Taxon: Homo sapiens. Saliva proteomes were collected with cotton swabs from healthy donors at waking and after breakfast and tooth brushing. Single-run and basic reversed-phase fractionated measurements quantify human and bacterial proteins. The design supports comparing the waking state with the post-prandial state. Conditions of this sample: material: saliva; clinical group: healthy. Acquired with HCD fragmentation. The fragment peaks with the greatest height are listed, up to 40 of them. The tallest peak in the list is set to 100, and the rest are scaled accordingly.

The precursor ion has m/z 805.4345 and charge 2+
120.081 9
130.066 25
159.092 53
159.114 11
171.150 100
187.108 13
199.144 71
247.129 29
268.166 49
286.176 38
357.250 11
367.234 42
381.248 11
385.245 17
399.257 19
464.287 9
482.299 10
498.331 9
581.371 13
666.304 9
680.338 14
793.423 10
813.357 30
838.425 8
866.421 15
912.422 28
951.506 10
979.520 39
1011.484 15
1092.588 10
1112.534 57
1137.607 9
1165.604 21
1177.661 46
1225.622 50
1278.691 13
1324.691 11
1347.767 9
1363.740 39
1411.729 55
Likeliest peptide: VVSVLTVVHQDWLN[+0.9840] - 0.99
Modified residues: deamidation on N14
Monoisotopic mass: 1608.8512 Da
Backbone bonds with an ion: 9 of 13
Taxon: Homo sapiens
Stretches of unproven order: H9-D11, L13-N14
Annotation: 159.092 imm(W), 159.114 int. VS-CO, 171.150 a(2), 187.108 int. VS, 199.144 b(2), 247.129 y(2), 268.166 b(3)-H2O, 286.176 b(3), 357.250 a(4), 367.234 b(4)-H2O, 385.245 b(4), 399.257 int. VSVL, 498.331 b(5), 581.371 b(6)-H2O, 813.357 y(6), 912.422 y(7), 1011.484 y(8), 1112.534 y(9), 1177.661 b(11), 1225.622 y(10), 1324.691 y(11), 1363.740 b(12), 1411.729 y(12)